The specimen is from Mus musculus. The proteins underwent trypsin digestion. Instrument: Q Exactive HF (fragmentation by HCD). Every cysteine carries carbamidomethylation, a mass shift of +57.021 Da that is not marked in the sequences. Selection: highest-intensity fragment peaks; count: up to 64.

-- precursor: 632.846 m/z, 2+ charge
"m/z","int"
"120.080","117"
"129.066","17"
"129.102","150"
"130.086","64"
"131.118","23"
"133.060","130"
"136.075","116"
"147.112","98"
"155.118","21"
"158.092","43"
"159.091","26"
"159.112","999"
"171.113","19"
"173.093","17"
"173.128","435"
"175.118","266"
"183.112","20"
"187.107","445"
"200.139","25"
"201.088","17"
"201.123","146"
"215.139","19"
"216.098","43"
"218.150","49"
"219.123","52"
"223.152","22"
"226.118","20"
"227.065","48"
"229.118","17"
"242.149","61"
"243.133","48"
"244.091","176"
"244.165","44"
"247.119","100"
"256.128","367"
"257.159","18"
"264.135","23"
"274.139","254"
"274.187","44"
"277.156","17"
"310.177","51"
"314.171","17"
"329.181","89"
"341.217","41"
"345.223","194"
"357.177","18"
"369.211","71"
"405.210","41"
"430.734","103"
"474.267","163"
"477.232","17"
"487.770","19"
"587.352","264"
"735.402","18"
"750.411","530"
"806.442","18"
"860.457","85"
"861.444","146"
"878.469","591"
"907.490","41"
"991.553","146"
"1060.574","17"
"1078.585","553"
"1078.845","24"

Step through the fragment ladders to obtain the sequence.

At charge 2+, a precursor m/z of 632.846 gives a neutral mass of 1263.677 Da.

y series, read from the C-terminus, beginning at water plus a proton (19.018):
y1 175.118: +156.100 = R
y2 274.187: +99.069 = V
y3 345.223: +71.036 = A
y4 474.267: +129.044 = E
y5 587.352: +113.085 = L/I
y6 750.411: +163.059 = Y
y7 878.469: +128.058 = Q
y8 991.553: +113.084 = L/I
y9 1078.585: +87.032 = S
Last y ion to MH+: 186.10 = tentatively S + V, order unknown

The b-ion series, read from the N-terminus, with a start of 1.007 (one proton):
b2 187.107: +186.100 = tentatively S + V, order unknown
b3 274.139: +87.032 = S

The steps fix <186.100>SLQYLEAVR, where a mass stands for residues that they leave open. L is written for L/I.

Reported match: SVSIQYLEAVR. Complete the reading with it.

SV accounts for the 186.100 gap (calc. 186.100).
The whole peptide comes to 1263.682 Da, against 1263.677 measured.

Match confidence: very strong, 99%
Marked peaks: Y immonium (136.075) | y1-NH3 (158.092) | a2 (159.112) | internal-AV (171.113) | internal-EA-CO (173.093) | internal-SI-CO (173.128) | y1 (175.118) | internal-SI-H2O (183.112) | b2 (187.107) | internal-EA (201.088) | internal-SI (201.123) | internal-LE-CO (215.139) | internal-IQ (242.149) | internal-LE (243.133) | b3-H2O (256.128) | y2-NH3 (257.159) | b3 (274.139) | y2 (274.187) | internal-YL (277.156) | internal-LEA (314.171) | internal-SIQ (329.181) | y3 (345.223) | b4-H2O (369.211) | internal-IQY (405.210) | y7-H2O^2+ (430.734) | y4 (474.267) | internal-YLEA (477.232) | y8-NH3^2+ (487.770) | y5 (587.352) | y6 (750.411) | y7-H2O (860.457) | y7-NH3 (861.444) | y7 (878.469) | y8 (991.553) | y9-H2O (1060.574) | y9 (1078.585)